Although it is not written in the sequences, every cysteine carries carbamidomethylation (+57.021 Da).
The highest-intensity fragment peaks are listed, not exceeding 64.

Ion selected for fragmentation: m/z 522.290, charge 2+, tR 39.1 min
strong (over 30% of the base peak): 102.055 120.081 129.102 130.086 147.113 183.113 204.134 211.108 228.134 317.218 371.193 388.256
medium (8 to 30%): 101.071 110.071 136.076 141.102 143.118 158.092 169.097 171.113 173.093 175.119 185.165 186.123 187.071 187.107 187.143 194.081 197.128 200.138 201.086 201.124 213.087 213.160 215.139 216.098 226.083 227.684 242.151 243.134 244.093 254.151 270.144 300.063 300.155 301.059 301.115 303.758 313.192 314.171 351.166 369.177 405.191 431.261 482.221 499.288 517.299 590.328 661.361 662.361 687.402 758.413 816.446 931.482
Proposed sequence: LNEGLEALGK
Est. probability: 0.99
Share of listed intensity explained: 49%
Cleavages seen: 7 of 9
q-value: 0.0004
Protein: LD34147p (Dmel\CG5080, Q7K3E2)
Species: Drosophila melanogaster
Precursor neutral mass: 1042.565 Da
Residues the ladder does not order: L1-N2, G4-L5
Labelled peaks: imm. E 102.06 | y1-H2O 129.10 | y1-NH3 130.09 | y1 147.11 | y2-H2O 186.12 | y2-NH3 187.11 | a2 200.14 | y2 204.13 | b2-NH3 211.11 | b2 228.13 | int ALG 242.15 | int EGL 300.16 | int NEG 301.12 | int LEA 314.17 | y3 317.22 | int GLEA 371.19 | y4 388.26 | y5-H2O 499.29 | y5 517.30 | y7 687.40 | y8 816.45

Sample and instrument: In terms of species, the sample is from Drosophila melanogaster. Experimental condition: extract: affinity pull-down. Protease for the digest: trypsin. MS/MS on Q Exactive, fragmentation by HCD.